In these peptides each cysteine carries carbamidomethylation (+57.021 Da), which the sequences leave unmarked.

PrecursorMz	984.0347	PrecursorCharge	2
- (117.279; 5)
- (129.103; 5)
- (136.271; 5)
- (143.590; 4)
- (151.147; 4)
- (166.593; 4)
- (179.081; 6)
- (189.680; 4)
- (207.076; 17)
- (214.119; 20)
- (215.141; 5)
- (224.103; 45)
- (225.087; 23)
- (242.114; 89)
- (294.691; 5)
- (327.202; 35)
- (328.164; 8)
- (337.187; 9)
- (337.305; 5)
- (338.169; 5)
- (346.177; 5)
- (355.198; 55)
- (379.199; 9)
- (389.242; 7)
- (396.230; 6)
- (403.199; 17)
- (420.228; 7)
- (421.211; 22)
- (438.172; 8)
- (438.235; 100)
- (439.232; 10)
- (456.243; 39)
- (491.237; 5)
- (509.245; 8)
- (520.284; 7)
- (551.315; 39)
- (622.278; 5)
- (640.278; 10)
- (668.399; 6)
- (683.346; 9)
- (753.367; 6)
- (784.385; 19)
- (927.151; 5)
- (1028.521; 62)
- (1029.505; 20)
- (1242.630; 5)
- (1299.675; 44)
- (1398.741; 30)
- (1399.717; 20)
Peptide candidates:
* (ac)-QALTIVGTLPFTYMLEK - 85%
* none of these - 15%
Chemical formula: C92H147N19O26S | Theoretical neutral mass: 1966.0485 Da | Precursor mass error: +3.2 ppm | Share of listed intensity explained: 77% | Cleavages seen: 11 of 16 | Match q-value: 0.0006 | Protein match: Angiotensin-converting enzyme 2 (ACE2, Q9BYF1) | Protein positions: 442-458 | Order not fixed by the main ion series: Q1-A2, T8-L9, P10-F11, L15-K17
Peaks accounted for: 129.103 is y(1)-H2O, 214.119 is a(2), 215.141 is internal-LT, 224.103 is b(2)-H2O, 225.087 is b(2)-NH3, 242.114 is b(2), 327.202 is a(3), 337.187 is b(3)-H2O, 338.169 is b(3)-NH3, 346.177 is internal-PFT, 355.198 is b(3), 389.242 is y(3), 438.235 is b(4)-H2O, 456.243 is b(4), 509.245 is internal-PFTY, 520.284 is y(4), 551.315 is b(5)-H2O, 640.278 is internal-PFTYM, 668.399 is b(6), 683.346 is y(5), 753.367 is internal-PFTYML, 784.385 is y(6), 1028.521 is y(8), 1242.630 is y(10), 1299.675 is y(11), 1398.741 is y(12)

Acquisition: The sample derives from Homo sapiens. Sample conditions: run type: fraction series; material: kidney cortex biopsy, pooled; fraction: gel slice 07. Digest: trypsin. The spectra were recorded on Q Exactive HF.